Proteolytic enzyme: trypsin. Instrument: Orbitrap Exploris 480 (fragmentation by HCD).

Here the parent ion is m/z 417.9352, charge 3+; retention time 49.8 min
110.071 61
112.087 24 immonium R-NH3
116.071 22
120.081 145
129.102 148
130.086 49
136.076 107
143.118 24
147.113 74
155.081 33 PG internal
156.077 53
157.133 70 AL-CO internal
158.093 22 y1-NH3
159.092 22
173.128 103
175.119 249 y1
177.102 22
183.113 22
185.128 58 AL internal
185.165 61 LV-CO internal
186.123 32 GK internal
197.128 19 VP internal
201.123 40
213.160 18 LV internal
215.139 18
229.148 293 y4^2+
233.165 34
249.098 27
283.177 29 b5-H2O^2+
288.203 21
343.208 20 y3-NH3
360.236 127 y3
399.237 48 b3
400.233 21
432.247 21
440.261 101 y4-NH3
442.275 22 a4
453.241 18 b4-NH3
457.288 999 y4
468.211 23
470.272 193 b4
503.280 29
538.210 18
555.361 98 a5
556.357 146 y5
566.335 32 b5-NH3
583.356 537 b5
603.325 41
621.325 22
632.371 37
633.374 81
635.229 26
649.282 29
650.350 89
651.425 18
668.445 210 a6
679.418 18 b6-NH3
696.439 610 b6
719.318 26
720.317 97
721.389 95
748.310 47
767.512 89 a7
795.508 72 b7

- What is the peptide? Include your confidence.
  RLEALLVPGKR (prob. 99%)

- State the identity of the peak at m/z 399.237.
  The ion observed at m/z 399.237 is b3. It represents the first 3 residues (RLE), charge 1+.

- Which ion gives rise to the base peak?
  Identity of m/z 457.288: y4 - the last 4 residues (PGKR), charge 1+.